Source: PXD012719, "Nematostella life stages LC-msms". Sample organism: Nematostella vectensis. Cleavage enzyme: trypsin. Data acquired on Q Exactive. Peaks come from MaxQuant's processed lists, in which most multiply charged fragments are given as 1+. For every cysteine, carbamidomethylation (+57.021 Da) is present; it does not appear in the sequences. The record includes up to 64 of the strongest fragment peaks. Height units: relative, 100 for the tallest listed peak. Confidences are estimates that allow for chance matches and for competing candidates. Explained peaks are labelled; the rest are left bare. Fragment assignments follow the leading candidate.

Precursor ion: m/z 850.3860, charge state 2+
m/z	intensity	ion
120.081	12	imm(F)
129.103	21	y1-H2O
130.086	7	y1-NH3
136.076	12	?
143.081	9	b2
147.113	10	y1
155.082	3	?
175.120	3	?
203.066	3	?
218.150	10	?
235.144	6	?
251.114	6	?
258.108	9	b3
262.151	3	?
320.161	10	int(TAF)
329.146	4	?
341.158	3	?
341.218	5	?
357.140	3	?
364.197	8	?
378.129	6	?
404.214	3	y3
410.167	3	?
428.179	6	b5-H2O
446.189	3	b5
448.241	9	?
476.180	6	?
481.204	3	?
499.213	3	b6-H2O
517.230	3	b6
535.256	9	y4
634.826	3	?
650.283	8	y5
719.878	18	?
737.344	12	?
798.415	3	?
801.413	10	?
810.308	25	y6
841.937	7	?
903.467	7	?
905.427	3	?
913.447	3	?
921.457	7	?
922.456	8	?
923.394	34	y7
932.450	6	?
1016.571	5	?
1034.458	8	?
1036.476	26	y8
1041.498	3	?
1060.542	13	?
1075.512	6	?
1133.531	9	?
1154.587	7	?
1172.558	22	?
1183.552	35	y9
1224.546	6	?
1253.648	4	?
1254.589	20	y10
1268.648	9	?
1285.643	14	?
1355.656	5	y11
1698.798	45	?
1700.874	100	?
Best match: AADSTAFLLCDMQEK
Reliability: 0.99
Could also be: n/a
Chemical formula: C71H114N18O26S2 | Theoretical neutral mass: 1698.7593 Da | Matched intensity: 37% | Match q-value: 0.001 | Cleavage: one end was not made by the enzyme